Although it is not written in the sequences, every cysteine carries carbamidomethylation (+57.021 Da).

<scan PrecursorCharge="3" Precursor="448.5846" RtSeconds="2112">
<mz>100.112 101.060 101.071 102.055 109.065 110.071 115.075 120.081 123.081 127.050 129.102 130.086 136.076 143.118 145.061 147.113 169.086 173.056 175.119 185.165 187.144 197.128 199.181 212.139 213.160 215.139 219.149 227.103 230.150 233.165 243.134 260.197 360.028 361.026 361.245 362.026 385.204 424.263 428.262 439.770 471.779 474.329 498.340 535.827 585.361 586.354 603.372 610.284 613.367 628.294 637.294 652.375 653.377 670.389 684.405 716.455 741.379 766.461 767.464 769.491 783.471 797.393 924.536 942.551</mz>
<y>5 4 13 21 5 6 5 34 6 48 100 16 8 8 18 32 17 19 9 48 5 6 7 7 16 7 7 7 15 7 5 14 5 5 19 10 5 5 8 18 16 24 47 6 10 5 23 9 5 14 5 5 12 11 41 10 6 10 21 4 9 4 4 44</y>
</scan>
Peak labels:
- y1, 147.113
- y2, 260.197
- y3, 361.245
- y4, 474.329
- y5, 603.372
- y6, 716.455
- y8, 942.551
- y8++, 471.779
- y9++, 535.827
- y10++, 586.354
- b2, 173.056
- b6, 628.294
- b7, 741.379
- y1-H2O, 129.102
- y1-NH3, 130.086
- y5-H2O, 585.361
- y8-H2O, 924.536
- b6-H2O, 610.284
- a2, 145.061
- imm(E), 102.055
Interpretation: GDTKPELELTLK, firm, 99%
Mods: none
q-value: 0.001
Specificity: one end was not made by the enzyme
Stretches of unproven order: G1-D2, P5-E6

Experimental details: Peptides were produced with trypsin as the protease. Tandem mass spectra were obtained on Orbitrap Exploris 480 by means of HCD fragmentation.